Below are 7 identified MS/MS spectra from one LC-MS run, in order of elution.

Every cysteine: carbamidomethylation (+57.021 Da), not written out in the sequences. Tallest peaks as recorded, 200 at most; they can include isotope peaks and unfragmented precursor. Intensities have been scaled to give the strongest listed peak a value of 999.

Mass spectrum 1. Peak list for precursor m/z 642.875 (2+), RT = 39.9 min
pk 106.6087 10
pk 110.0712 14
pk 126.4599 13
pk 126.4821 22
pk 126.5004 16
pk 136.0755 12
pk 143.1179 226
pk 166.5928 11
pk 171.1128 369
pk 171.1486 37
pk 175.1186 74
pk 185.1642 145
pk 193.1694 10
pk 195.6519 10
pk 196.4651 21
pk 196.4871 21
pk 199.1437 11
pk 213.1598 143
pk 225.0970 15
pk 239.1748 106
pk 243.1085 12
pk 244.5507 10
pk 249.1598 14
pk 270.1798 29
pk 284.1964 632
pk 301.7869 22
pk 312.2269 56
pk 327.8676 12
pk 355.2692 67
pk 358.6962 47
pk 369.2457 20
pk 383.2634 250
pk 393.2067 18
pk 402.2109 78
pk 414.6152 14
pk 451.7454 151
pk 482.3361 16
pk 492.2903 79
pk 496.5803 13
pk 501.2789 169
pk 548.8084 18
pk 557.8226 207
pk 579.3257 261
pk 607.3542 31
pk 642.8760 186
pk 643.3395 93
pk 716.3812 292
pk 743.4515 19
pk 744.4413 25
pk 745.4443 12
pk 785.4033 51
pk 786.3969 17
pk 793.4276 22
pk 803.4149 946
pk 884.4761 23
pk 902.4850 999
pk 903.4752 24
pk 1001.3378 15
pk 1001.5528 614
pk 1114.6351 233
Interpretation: AVIVVSHSGFLR
Estimated probability: 0.99
Peak assignments:
| m/z | ion |
|---|---|
| 110.0712 | imm H |
| 143.1179 | a2 |
| 171.1128 | b2 |
| 171.1486 | VV-CO internal |
| 175.1186 | y1 |
| 185.1642 | VI-CO internal |
| 199.1437 | VV internal |
| 213.1598 | VI internal |
| 225.0970 | SH internal |
| 284.1964 | b3 |
| 312.2269 | VIV internal |
| 355.2692 | a4 |
| 358.6962 | y6^2+ |
| 383.2634 | b4 |
| 393.2067 | y7-H2O^2+ |
| 402.2109 | y7^2+ |
| 451.7454 | y8^2+ |
| 482.3361 | b5 |
| 492.2903 | y4 |
| 501.2789 | y9^2+ |
| 557.8226 | y10^2+ |
| 579.3257 | y5 |
| 607.3542 | y11^2+ |
| 642.8760 | parent^2+ |
| 716.3812 | y6 |
| 785.4033 | y7-H2O |
| 786.3969 | y7-NH3 |
| 803.4149 | y7 |
| 884.4761 | y8-H2O |
| 902.4850 | y8 |
| 1001.5528 | y9 |
| 1114.6351 | y10 |

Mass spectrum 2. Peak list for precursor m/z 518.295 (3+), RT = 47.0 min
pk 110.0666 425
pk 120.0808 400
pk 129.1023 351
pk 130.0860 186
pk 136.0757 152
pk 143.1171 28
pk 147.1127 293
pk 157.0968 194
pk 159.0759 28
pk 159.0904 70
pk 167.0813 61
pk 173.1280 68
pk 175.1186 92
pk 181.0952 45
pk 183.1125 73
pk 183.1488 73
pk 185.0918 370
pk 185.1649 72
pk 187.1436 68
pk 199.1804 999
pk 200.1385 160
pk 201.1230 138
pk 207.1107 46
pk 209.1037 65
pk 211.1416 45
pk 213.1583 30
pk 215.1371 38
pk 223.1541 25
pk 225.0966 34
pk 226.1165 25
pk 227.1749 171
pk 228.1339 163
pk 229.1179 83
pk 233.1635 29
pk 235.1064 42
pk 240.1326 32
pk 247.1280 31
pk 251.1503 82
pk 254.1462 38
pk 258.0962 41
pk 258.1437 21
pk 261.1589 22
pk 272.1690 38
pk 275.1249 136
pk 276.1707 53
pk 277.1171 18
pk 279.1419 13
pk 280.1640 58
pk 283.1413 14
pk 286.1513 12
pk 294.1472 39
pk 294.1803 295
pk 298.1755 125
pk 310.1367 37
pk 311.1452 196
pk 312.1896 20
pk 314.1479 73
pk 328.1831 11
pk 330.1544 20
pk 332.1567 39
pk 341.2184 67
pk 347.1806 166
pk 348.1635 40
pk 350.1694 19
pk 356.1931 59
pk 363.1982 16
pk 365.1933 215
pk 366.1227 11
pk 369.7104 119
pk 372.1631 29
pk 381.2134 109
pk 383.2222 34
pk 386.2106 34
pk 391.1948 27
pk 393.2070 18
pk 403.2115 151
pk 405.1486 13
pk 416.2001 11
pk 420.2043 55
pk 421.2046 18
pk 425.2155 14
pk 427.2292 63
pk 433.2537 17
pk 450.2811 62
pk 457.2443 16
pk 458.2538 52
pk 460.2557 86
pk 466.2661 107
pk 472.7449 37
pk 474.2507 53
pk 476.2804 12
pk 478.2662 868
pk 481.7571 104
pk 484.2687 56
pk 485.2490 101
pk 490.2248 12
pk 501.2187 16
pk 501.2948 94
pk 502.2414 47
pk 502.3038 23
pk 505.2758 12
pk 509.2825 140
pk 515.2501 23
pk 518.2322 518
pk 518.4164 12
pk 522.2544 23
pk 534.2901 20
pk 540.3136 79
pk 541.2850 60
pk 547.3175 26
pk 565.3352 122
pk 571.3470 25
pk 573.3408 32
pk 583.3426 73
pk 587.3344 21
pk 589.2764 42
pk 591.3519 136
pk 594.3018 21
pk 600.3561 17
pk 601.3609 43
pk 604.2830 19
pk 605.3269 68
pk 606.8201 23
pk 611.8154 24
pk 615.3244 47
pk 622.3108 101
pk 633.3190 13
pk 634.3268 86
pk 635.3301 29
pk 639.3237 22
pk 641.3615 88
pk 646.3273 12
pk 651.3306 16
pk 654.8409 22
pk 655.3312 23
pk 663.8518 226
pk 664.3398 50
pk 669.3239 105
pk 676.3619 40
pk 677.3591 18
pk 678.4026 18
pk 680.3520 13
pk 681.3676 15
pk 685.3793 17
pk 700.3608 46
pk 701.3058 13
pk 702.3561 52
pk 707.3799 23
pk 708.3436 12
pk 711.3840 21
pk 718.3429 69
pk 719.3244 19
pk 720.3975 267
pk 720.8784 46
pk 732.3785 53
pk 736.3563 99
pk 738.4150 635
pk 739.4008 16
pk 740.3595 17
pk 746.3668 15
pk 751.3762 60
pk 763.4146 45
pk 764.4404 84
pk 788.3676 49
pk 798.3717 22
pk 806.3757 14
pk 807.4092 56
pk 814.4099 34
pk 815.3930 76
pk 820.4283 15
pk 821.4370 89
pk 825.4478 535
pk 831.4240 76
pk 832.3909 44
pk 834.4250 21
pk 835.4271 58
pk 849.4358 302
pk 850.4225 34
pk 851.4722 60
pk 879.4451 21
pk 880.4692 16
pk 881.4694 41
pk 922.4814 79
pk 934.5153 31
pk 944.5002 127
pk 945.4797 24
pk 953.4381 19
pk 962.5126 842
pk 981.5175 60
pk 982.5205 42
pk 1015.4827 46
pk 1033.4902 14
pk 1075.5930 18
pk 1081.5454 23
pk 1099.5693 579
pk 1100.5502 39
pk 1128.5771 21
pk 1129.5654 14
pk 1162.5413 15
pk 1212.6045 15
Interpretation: IINIHHSFLPSFK
Estimated probability: 0.99
Peak assignments:
| m/z | ion |
|---|---|
| 120.0808 | imm F |
| 129.1023 | y1-H2O |
| 130.0860 | y1-NH3 |
| 147.1127 | y1 |
| 157.0968 | PS-CO internal |
| 167.0813 | PS-H2O internal |
| 183.1488 | LP-CO internal |
| 185.0918 | PS internal |
| 199.1804 | a2 |
| 200.1385 | IN-CO internal |
| 207.1107 | SF-CO internal |
| 211.1416 | LP internal |
| 223.1541 | IH-CO internal |
| 225.0966 | HS internal |
| 227.1749 | b2 |
| 228.1339 | IN internal |
| 233.1635 | FL-CO internal |
| 235.1064 | SF internal |
| 247.1280 | HH-CO internal |
| 251.1503 | IH internal |
| 261.1589 | FL internal |
| 275.1249 | HH internal |
| 276.1707 | y2-H2O |
| 280.1640 | LPS-H2O internal |
| 294.1803 | y2 |
| 298.1755 | LPS internal |
| 341.2184 | b3 |
| 356.1931 | b6-NH3^2+ |
| 363.1982 | y3-H2O |
| 365.1933 | NIH internal |
| 369.7104 | y6^2+ |
| 372.1631 | HSF internal |
| 381.2134 | y3 |
| 460.2557 | y4-H2O |
| 472.7449 | y8-H2O^2+ |
| 478.2662 | y4 |
| 481.7571 | b8^2+ |
| 485.2490 | HSFL internal |
| 541.2850 | y9-H2O^2+ |
| 573.3408 | b5-H2O |
| 591.3519 | b5 |
| 606.8201 | y10^2+ |
| 654.8409 | y11-H2O^2+ |
| 655.3312 | y11-NH3^2+ |
| 663.8518 | y11^2+ |
| 711.3840 | b6-NH3 |
| 720.3975 | y12^2+ |
| 738.4150 | y6 |
| 825.4478 | y7 |
| 944.5002 | b8-H2O |
| 945.4797 | b8-NH3 |
| 962.5126 | b8 |
| 1075.5930 | b9 |
| 1081.5454 | y9-H2O |
| 1099.5693 | y9 |

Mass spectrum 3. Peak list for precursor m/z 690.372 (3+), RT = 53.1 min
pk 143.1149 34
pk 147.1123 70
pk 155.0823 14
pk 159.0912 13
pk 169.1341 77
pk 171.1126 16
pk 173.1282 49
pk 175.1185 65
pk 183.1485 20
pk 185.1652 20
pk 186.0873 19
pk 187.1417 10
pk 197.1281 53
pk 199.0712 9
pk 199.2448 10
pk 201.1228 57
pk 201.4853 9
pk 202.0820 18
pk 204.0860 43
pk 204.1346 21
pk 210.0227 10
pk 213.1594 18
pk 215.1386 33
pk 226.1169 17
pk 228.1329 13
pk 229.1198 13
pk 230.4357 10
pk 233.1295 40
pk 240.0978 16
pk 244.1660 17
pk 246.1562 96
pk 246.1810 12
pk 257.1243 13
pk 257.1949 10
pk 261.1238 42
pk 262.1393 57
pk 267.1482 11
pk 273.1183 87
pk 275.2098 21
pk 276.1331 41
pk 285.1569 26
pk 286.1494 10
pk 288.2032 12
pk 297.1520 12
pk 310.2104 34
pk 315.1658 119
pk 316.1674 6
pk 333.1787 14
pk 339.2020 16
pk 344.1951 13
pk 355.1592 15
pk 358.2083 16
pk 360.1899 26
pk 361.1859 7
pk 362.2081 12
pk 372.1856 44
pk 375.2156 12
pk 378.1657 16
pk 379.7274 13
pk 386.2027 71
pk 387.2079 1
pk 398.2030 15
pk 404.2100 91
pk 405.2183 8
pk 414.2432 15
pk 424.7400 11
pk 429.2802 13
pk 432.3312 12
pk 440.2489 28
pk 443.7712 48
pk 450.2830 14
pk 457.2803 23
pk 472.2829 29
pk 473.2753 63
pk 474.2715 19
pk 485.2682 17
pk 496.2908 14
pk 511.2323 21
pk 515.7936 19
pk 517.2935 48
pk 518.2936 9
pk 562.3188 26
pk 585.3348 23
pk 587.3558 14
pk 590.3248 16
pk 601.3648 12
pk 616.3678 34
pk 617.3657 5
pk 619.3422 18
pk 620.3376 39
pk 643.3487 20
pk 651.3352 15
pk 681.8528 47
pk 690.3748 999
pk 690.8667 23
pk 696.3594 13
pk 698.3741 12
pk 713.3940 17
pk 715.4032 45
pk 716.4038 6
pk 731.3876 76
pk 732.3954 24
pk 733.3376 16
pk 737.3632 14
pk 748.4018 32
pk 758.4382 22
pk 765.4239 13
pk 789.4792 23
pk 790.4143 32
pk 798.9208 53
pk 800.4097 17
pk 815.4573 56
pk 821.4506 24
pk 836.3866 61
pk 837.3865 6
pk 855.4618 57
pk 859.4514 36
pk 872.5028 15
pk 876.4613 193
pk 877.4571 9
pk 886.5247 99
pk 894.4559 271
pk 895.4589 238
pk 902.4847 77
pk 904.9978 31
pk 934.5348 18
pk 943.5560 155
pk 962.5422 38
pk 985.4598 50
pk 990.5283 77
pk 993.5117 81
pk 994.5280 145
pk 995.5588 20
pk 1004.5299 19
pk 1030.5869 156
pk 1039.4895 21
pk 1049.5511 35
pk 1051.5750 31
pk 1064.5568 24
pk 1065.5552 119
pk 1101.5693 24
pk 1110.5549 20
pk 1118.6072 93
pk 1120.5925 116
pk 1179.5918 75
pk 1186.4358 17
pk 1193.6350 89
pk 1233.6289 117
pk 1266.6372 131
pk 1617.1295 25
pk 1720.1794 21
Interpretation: YPVLFQQYSGPVSQTVKK
Estimated probability: 0.99
Peak assignments:
| m/z | ion |
|---|---|
| 147.1123 | y1 |
| 233.1295 | a2 |
| 257.1949 | y2-H2O |
| 261.1238 | b2 |
| 275.2098 | y2 |
| 310.2104 | PVL internal |
| 360.1899 | b3 |
| 443.7712 | y8^2+ |
| 457.2803 | PVLF internal |
| 472.2829 | y9^2+ |
| 473.2753 | b4 |
| 515.7936 | y10^2+ |
| 585.3348 | PVLFQ internal |
| 620.3376 | b5 |
| 690.3748 | parent^3+ |
| 713.3940 | PVLFQQ internal |
| 748.4018 | b6 |
| 789.4792 | y7 |
| 790.4143 | y14-NH3^2+ |
| 798.9208 | y14^2+ |
| 855.4618 | y15^2+ |
| 876.4613 | b7 |
| 877.4571 | b7 isotope |
| 886.5247 | y8 |
| 904.9978 | y16^2+ |
| 943.5560 | y9 |
| 1030.5869 | y10 |
| 1193.6350 | y11 |
Probable second peptide in the scan: ISNAVYDVIAEGK/2 at m/z 689.86, with b2 201.1228, y2 204.1346, b3 315.1658, y3 333.1787, b4 386.2027, y4 404.2100, b5 485.2682, y5 517.2935, y6 616.3678, y7 731.3876, y8 894.4559, y10 1064.5568

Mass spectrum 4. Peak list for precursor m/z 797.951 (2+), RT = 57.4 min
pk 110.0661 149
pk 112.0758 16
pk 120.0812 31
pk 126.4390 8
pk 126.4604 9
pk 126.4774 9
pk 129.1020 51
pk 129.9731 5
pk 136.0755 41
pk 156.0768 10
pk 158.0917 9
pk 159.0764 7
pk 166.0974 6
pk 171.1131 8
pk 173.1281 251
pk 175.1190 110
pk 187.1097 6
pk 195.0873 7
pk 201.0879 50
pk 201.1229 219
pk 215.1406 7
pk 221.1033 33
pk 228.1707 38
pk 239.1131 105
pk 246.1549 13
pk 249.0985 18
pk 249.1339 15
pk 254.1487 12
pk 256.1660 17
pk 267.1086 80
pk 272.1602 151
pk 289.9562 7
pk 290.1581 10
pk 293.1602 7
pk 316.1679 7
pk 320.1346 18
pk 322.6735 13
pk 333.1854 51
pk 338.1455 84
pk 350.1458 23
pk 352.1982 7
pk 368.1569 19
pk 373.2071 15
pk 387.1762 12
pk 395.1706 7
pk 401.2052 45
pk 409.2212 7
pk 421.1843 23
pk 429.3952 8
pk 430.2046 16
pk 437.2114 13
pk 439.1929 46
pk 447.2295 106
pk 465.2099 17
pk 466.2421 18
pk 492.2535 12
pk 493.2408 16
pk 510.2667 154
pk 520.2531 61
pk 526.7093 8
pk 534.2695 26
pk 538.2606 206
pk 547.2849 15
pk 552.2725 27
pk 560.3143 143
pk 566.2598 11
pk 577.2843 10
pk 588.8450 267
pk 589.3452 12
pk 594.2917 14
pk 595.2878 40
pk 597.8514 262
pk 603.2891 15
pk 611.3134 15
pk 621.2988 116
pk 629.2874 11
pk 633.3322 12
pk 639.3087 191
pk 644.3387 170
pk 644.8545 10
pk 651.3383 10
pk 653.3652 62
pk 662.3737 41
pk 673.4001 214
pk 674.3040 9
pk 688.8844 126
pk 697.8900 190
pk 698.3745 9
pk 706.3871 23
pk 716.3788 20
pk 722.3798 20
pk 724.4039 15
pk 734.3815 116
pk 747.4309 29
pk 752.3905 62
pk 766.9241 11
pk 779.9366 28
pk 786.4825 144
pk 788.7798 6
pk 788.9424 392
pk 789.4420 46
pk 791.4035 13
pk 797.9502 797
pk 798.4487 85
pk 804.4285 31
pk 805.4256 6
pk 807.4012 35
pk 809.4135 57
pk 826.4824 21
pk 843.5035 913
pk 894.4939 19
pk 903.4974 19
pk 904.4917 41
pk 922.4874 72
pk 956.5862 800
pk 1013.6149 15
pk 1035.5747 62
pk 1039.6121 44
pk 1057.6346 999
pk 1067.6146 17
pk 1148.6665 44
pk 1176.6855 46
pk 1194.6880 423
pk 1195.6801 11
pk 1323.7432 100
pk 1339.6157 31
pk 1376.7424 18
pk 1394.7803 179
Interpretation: TVAEHTLGLLLNSAR
Estimated probability: 0.99
Peak assignments:
| m/z | ion |
|---|---|
| 158.0917 | y1-NH3 |
| 159.0764 | SA internal |
| 171.1131 | VA internal |
| 173.1281 | a2 |
| 175.1190 | y1 |
| 201.0879 | AE internal |
| 201.1229 | b2 |
| 215.1406 | TL internal |
| 221.1033 | HT-H2O internal |
| 239.1131 | HT internal |
| 246.1549 | y2 |
| 249.0985 | EH-H2O internal |
| 254.1487 | b3-H2O |
| 267.1086 | EH internal |
| 272.1602 | b3 |
| 320.1346 | AEH-H2O internal |
| 333.1854 | y3 |
| 338.1455 | AEH internal |
| 350.1458 | EHT-H2O internal |
| 352.1982 | HTL internal |
| 368.1569 | EHT internal |
| 373.2071 | a4 |
| 401.2052 | b4 |
| 409.2212 | HTLG internal |
| 430.2046 | y4-NH3 |
| 437.2114 | VAEH internal |
| 439.1929 | AEHT internal |
| 447.2295 | y4 |
| 510.2667 | a5 |
| 520.2531 | b5-H2O |
| 538.2606 | b5 |
| 560.3143 | y5 |
| 588.8450 | y11-H2O^2+ |
| 589.3452 | y11-H2O^2+ isotope |
| 597.8514 | y11^2+ |
| 611.3134 | a6 |
| 621.2988 | b6-H2O |
| 639.3087 | b6 |
| 653.3652 | y12-H2O^2+ |
| 662.3737 | y12^2+ |
| 673.4001 | y6 |
| 688.8844 | y13-H2O^2+ |
| 697.8900 | y13^2+ |
| 734.3815 | b7-H2O |
| 747.4309 | y14^2+ |
| 752.3905 | b7 |
| 786.4825 | y7 |
| 788.9424 | parent-H2O^2+ |
| 789.4420 | parent-H2O^2+ isotope |
| 791.4035 | b8-H2O |
| 797.9502 | parent^2+ |
| 798.4487 | parent^2+ isotope |
| 809.4135 | b8 |
| 826.4824 | y8-NH3 |
| 843.5035 | y8 |
| 904.4917 | b9-H2O |
| 922.4874 | b9 |
| 956.5862 | y9 |
| 1035.5747 | b10 |
| 1039.6121 | y10-H2O |
| 1057.6346 | y10 |
| 1148.6665 | b11 |
| 1176.6855 | y11-H2O |
| 1194.6880 | y11 |
| 1323.7432 | y12 |
| 1394.7803 | y13 |
Probable second peptide in the scan: KDLYGNIVMSGGTTM[Oxidation]YPGLSDR/3 at m/z 797.72, with y5 547.2849, y6 644.3387, b7 804.4285, y7 807.4012, b8 903.4974

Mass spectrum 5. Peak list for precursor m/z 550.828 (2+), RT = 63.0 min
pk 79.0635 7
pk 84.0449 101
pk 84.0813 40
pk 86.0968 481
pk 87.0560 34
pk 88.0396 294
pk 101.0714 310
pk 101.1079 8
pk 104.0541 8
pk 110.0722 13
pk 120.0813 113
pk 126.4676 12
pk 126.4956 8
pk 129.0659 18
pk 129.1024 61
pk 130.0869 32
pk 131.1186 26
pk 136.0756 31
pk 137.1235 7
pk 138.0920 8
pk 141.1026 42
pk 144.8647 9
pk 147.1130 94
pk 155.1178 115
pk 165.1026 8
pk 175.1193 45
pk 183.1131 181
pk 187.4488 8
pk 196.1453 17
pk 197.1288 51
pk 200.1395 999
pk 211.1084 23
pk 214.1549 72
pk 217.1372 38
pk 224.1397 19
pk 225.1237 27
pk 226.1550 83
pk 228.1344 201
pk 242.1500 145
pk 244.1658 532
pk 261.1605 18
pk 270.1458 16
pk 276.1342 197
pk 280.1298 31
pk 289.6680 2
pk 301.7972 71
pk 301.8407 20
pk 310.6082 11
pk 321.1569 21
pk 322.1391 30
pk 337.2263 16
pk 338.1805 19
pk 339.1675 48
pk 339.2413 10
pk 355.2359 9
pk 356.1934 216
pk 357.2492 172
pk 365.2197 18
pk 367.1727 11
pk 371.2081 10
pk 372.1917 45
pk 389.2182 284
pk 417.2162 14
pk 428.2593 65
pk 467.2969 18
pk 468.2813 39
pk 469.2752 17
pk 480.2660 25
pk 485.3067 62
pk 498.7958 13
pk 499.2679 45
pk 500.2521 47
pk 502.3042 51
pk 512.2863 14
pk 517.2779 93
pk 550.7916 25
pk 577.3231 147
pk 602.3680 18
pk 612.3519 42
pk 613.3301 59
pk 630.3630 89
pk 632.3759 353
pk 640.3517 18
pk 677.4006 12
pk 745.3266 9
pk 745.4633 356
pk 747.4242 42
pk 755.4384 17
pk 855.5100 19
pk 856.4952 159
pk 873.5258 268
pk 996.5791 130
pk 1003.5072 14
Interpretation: NLQIFQLPK
Estimated probability: 0.99
Peak assignments:
| m/z | ion |
|---|---|
| 84.0449 | imm Q-NH3 |
| 84.0813 | imm K-NH3 |
| 86.0968 | imm L/I |
| 87.0560 | a1 |
| 101.0714 | imm Q |
| 101.1079 | imm K |
| 120.0813 | imm F |
| 129.1024 | y1-H2O |
| 130.0869 | y1-NH3 |
| 147.1130 | y1 |
| 200.1395 | a2 |
| 211.1084 | b2-NH3 |
| 214.1549 | LQ-CO internal |
| 226.1550 | y2-H2O |
| 228.1344 | b2 |
| 242.1500 | LQ internal |
| 244.1658 | y2 |
| 261.1605 | IF internal |
| 276.1342 | FQ internal |
| 338.1805 | b3-H2O |
| 339.1675 | b3-NH3 |
| 339.2413 | y3-H2O |
| 355.2359 | LQI internal |
| 356.1934 | b3 |
| 357.2492 | y3 |
| 389.2182 | QIF internal |
| 467.2969 | y4-H2O |
| 468.2813 | y4-NH3 |
| 469.2752 | b4 |
| 485.3067 | y4 |
| 502.3042 | LQIF internal |
| 517.2779 | QIFQ internal |
| 632.3759 | y5 |
| 745.4633 | y6 |
| 856.4952 | y7-NH3 |
| 873.5258 | y7 |

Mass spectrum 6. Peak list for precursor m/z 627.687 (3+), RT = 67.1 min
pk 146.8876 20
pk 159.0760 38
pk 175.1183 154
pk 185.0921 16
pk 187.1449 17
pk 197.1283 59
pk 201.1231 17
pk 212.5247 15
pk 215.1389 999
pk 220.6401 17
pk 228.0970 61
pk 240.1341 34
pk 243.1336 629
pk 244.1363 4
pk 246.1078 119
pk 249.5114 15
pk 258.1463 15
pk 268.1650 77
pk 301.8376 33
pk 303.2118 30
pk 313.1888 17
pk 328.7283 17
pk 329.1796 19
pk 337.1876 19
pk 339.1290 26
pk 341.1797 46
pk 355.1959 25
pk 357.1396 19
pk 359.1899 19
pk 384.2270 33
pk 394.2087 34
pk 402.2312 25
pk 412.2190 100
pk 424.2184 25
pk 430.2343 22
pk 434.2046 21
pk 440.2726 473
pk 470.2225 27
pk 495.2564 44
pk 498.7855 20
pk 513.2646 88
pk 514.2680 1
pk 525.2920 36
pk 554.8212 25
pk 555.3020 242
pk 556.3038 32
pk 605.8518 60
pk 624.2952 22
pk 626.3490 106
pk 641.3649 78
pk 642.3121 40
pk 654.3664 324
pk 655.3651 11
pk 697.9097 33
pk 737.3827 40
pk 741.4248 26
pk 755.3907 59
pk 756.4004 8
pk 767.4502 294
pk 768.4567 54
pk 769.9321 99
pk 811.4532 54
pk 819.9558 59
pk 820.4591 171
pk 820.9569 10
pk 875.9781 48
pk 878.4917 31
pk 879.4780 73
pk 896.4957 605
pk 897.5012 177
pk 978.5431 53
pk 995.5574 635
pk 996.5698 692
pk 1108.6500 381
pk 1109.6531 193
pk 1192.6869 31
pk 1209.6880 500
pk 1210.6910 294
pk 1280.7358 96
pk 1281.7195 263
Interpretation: LETGSLATIVEIVDHKR
Estimated probability: 0.99
Peak assignments:
| m/z | ion |
|---|---|
| 159.0760 | TG internal |
| 175.1183 | y1 |
| 201.1231 | SL internal |
| 215.1389 | a2 |
| 220.6401 | y3^2+ |
| 228.0970 | TGS-H2O internal |
| 240.1341 | GSL-H2O internal |
| 243.1336 | b2 |
| 244.1363 | b2 isotope |
| 246.1078 | TGS internal |
| 258.1463 | GSL internal |
| 303.2118 | y2 |
| 329.1796 | GSLA internal |
| 359.1899 | TGSL internal |
| 384.2270 | y6^2+ |
| 440.2726 | y3 |
| 470.2225 | b5-H2O |
| 554.8212 | y9^2+ |
| 555.3020 | y4 |
| 556.3038 | y4 isotope |
| 654.3664 | y5 |
| 655.3651 | y5 isotope |
| 755.3907 | b8-H2O |
| 756.4004 | b8-H2O isotope |
| 767.4502 | y6 |
| 768.4567 | y6 isotope |
| 811.4532 | y15-NH3^2+ |
| 819.9558 | y15^2+ |
| 875.9781 | y16-NH3^2+ |
| 878.4917 | y7-H2O |
| 879.4780 | y7-NH3 |
| 896.4957 | y7 |
| 897.5012 | y7 isotope |
| 978.5431 | y8-NH3 |
| 995.5574 | y8 |
| 1108.6500 | y9 |
| 1109.6531 | y9 isotope |
| 1192.6869 | y10-NH3 |
| 1209.6880 | y10 |
| 1210.6910 | y10 isotope |
| 1280.7358 | y11 |

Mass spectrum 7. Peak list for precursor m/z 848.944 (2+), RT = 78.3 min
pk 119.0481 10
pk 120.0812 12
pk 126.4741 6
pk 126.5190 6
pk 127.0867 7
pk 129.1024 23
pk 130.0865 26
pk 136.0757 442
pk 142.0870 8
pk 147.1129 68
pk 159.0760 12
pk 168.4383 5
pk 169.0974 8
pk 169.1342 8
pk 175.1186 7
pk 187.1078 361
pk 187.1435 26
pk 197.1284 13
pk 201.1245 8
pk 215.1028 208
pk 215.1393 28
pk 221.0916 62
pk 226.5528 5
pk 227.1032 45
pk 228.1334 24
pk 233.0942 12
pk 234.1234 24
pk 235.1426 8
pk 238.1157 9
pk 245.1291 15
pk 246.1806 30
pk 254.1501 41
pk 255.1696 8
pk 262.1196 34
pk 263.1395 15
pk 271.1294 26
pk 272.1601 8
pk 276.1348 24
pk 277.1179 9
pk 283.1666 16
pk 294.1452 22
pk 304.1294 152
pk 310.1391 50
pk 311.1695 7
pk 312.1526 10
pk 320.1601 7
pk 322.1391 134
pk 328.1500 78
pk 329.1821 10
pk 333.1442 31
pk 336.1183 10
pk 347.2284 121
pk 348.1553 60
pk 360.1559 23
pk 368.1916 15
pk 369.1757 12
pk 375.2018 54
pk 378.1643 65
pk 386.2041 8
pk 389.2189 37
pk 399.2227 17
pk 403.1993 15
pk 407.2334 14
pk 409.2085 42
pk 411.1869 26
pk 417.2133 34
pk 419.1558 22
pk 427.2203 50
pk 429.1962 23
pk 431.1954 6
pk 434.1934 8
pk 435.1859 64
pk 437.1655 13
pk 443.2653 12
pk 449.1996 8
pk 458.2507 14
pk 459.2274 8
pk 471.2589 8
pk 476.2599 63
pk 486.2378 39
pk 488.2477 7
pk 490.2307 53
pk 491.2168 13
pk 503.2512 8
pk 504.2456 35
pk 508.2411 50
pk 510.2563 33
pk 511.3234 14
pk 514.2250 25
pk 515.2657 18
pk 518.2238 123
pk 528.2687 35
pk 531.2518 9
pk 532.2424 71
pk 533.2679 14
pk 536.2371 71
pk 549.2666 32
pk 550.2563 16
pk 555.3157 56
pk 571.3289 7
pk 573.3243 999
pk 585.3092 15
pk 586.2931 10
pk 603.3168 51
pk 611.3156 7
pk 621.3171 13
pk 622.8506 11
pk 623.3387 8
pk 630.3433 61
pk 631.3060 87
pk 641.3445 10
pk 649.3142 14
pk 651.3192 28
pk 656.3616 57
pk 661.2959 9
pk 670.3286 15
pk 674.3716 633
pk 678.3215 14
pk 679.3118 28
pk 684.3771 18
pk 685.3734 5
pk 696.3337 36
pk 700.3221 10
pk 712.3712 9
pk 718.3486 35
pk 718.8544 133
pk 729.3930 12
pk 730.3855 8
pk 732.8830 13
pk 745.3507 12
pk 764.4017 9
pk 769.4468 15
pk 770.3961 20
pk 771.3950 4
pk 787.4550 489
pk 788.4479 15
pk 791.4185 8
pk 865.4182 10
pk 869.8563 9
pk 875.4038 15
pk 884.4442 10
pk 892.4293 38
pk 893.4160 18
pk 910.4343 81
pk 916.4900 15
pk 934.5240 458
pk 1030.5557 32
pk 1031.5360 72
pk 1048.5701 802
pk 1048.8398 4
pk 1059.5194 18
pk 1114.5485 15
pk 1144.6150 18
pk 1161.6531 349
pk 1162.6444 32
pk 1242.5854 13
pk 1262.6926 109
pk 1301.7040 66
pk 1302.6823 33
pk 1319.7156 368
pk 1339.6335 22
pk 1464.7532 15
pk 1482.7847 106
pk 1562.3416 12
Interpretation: DVYGTLNFITPETVK
Estimated probability: 0.99
Peak assignments:
| m/z | ion |
|---|---|
| 120.0812 | imm F |
| 129.1024 | y1-H2O |
| 130.0865 | y1-NH3 |
| 136.0757 | imm Y |
| 147.1129 | y1 |
| 159.0760 | GT internal |
| 187.1078 | a2 |
| 187.1435 | TL-CO internal |
| 197.1284 | TL-H2O internal |
| 201.1245 | TV internal |
| 215.1028 | b2 |
| 215.1393 | TL internal |
| 221.0916 | YG internal |
| 227.1032 | PE internal |
| 228.1334 | LN internal |
| 234.1234 | NF-CO internal |
| 235.1426 | VY-CO internal |
| 246.1806 | y2 |
| 254.1501 | GTL-H2O internal |
| 262.1196 | NF internal |
| 263.1395 | VY internal |
| 272.1601 | GTL internal |
| 304.1294 | YGT-H2O internal |
| 310.1391 | TPE-H2O internal |
| 311.1695 | TLN-H2O internal |
| 320.1601 | VYG internal |
| 322.1391 | YGT internal |
| 328.1500 | TPE internal |
| 329.1821 | TLN internal |
| 347.2284 | y3 |
| 360.1559 | b3-H2O |
| 375.2018 | LNF internal |
| 378.1643 | b3 |
| 386.2041 | GTLN internal |
| 427.2203 | PETV internal |
| 429.1962 | TPET internal |
| 435.1859 | b4 |
| 508.2411 | a5 |
| 518.2238 | b5-H2O |
| 536.2371 | b5 |
| 555.3157 | y5-H2O |
| 573.3243 | y5 |
| 622.8506 | y11-H2O^2+ |
| 623.3387 | y11-NH3^2+ |
| 631.3060 | b6-H2O |
| 649.3142 | b6 |
| 656.3616 | y6-H2O |
| 674.3716 | y6 |
| 732.8830 | y13-H2O^2+ |
| 745.3507 | b7-H2O |
| 769.4468 | y7-H2O |
| 787.4550 | y7 |
| 791.4185 | y14^2+ |
| 892.4293 | b8-H2O |
| 910.4343 | b8 |
| 934.5240 | y8 |
| 1030.5557 | y9-H2O |
| 1031.5360 | y9-NH3 |
| 1048.5701 | y9 |
| 1144.6150 | y10-NH3 |
| 1161.6531 | y10 |
| 1262.6926 | y11 |
| 1301.7040 | y12-H2O |
| 1302.6823 | y12-NH3 |
| 1319.7156 | y12 |
| 1482.7847 | y13 |

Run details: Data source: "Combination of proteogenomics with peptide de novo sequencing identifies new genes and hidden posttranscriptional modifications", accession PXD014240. The sample was sourced from Sordaria macrospora. Recorded for this sample: strain: R19027 (wild type); genotype: wild type; genome: PRJNA391581; material: mycelium; time: 7 days; medium: BMM liquid medium; method: trypsin digestion, pH 8. The enzyme used for digestion was trypsin.